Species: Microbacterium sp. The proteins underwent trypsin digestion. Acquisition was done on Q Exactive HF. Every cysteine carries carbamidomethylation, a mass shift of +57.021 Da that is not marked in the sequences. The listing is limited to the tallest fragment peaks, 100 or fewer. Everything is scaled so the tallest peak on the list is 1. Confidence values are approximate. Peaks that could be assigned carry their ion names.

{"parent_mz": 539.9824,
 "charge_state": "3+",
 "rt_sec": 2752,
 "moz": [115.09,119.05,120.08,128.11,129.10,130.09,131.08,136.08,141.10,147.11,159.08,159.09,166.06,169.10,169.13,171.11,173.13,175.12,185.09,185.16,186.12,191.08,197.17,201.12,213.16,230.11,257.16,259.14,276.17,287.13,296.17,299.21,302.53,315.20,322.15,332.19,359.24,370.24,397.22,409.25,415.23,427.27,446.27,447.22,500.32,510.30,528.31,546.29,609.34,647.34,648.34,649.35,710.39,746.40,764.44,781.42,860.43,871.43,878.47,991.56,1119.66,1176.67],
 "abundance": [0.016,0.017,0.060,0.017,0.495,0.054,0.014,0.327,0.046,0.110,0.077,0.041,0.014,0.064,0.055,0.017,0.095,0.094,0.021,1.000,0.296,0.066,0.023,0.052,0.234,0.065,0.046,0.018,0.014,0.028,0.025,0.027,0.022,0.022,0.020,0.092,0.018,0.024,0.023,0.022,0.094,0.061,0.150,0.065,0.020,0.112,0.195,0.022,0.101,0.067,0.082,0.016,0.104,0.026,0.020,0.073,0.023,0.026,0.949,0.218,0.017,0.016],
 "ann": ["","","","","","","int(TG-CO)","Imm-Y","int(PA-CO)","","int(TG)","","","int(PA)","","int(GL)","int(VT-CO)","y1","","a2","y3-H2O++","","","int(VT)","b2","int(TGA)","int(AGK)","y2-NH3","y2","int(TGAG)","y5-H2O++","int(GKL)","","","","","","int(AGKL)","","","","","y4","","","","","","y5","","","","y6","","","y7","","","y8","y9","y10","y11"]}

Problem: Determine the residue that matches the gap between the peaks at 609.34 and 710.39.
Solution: The observed gap, 101.05, agrees with the residue mass of threonine (T), 101.05.

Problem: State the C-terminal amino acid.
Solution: Arginine, i.e. R.

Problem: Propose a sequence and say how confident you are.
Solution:
1. LVTGAGKLPATYGLTR [99%]
Probable co-eluting peptide: YWVHNGLVTVDGQK (3+), giving 147.11 -> y1, 332.19 -> y3, 447.22 -> y4, 546.29 -> y5, 647.34 -> y6, 746.40 -> y7